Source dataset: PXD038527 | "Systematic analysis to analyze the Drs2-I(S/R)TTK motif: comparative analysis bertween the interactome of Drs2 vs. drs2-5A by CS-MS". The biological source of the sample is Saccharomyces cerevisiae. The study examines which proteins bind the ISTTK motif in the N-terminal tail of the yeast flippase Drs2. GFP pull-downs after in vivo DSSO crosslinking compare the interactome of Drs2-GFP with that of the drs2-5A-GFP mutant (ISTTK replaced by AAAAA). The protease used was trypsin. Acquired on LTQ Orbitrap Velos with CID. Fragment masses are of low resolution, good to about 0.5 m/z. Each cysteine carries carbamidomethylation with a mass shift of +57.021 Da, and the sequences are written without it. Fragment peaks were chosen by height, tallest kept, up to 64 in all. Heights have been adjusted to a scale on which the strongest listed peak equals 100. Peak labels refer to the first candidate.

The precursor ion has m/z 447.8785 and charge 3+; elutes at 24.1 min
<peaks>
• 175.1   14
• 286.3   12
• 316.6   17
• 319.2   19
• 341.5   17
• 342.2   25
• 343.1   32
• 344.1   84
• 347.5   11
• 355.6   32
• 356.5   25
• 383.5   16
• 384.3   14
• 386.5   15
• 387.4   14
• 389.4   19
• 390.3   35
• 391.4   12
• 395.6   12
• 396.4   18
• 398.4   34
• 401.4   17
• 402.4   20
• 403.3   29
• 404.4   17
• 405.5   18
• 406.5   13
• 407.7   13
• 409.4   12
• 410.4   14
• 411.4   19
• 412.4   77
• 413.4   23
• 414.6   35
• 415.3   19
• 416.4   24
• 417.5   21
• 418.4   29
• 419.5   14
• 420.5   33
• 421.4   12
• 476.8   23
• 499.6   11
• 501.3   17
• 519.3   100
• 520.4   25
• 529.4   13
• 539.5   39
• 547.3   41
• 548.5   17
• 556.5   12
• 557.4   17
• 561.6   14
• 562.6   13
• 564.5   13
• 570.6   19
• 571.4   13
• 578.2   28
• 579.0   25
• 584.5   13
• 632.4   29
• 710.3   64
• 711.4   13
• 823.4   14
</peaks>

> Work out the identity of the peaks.
286.3 [y2-NH3+]; 355.6 [b5++]; 390.3 [y3+]; 391.4 [y3+ M+1]; 398.4 [y6++]; 412.4 [b6++]; 476.8 [b7++]; 501.3 [y4-H2O+]; 519.3 [y4+]; 547.3 [b4+]; 548.5 [b4+ M+1]; 584.5 [b9++ or y9-H2O++]; 632.4 [y5+]; 710.3 [b5+]; 711.4 [b5+ M+1]; 823.4 [b6+]

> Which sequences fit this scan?
1) RTCEYIESQR - firm